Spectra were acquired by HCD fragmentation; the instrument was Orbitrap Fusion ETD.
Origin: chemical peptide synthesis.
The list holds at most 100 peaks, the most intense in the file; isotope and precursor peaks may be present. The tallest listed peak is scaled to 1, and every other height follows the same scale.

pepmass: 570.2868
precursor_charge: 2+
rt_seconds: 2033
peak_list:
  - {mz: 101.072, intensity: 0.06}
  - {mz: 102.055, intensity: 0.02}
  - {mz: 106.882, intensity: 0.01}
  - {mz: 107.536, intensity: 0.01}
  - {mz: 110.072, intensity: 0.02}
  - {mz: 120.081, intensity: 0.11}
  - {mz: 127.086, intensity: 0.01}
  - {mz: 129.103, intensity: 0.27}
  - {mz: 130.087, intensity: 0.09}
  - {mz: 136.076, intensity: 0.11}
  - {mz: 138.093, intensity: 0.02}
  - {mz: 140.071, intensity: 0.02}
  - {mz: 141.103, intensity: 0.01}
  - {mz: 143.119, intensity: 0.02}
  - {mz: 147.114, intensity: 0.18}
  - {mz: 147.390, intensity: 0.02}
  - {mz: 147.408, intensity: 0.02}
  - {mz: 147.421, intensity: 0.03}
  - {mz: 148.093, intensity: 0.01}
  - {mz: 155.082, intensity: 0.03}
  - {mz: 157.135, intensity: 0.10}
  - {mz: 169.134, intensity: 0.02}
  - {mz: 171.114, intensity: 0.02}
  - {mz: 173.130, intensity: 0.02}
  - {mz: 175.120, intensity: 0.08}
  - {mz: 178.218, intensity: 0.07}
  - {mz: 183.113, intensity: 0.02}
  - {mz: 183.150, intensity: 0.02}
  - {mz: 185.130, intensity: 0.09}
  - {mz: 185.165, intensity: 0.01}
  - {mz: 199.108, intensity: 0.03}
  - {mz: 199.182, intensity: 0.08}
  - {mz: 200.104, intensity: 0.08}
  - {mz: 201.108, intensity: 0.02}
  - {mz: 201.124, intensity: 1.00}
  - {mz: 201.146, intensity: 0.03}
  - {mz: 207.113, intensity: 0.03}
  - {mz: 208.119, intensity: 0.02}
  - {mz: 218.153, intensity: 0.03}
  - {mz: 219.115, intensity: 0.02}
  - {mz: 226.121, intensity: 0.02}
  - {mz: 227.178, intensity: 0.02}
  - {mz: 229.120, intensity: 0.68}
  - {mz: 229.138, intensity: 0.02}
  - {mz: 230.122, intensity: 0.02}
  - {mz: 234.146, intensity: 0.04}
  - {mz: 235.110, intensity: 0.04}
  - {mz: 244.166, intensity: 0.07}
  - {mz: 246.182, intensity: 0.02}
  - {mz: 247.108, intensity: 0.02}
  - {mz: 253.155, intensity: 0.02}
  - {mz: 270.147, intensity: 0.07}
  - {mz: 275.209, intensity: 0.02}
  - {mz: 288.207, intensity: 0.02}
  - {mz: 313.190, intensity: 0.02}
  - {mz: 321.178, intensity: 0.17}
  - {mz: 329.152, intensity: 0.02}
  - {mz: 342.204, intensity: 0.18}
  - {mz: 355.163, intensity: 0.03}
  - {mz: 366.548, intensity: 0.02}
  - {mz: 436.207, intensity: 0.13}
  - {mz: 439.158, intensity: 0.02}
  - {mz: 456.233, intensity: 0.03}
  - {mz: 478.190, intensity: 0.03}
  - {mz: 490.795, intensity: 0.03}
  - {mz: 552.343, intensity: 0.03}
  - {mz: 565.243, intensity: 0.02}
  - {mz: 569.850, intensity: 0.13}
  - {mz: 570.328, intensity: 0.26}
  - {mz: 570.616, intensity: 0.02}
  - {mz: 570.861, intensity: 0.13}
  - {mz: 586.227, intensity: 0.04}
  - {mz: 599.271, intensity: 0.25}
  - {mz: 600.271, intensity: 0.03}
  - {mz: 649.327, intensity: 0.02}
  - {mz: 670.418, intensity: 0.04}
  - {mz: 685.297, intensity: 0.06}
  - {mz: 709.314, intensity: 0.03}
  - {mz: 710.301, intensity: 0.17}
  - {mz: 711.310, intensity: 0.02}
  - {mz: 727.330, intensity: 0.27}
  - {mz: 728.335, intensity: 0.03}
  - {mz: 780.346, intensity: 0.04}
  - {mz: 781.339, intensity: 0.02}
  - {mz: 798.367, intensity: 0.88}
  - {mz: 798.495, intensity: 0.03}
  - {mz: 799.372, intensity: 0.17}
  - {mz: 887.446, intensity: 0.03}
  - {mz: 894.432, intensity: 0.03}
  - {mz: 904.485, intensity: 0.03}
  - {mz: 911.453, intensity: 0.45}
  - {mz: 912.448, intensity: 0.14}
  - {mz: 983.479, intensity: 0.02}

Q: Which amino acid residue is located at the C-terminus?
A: Lysine [K].

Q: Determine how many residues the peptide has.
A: 10 residues in total.

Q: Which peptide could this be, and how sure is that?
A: DLLAQYDSSK
Posterior probability: 0.99

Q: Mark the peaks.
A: 147.11 y1, 234.15 y2, 321.18 y3, 436.21 y4, 599.27 y5, 727.33 y6, 798.37 y7, 911.45 y8, 456.23 y8²⁺, 229.12 b2, 342.20 b3, 129.10 y1-H2O, 130.09 y1-NH3, 709.31 y6-H2O, 710.30 y6-NH3, 355.16 y6-H2O²⁺, 781.34 y7-NH3, 894.43 y8-NH3, 201.12 a2, 157.14 internal-LA-CO, 185.13 internal-LA, 199.18 internal-LL-CO, 200.10 internal-AQ, 227.18 internal-LL, 313.19 internal-LAQ, 478.19 internal-AQYD, 101.07 imm(Q), 136.08 imm(Y), 201.11 internal-AQ M+1, 230.12 b2 M+1, 600.27 y5 M+1, 711.31 y6-NH3 M+1, 728.34 y6 M+1, 799.37 y7 M+1, 912.45 y8 M+1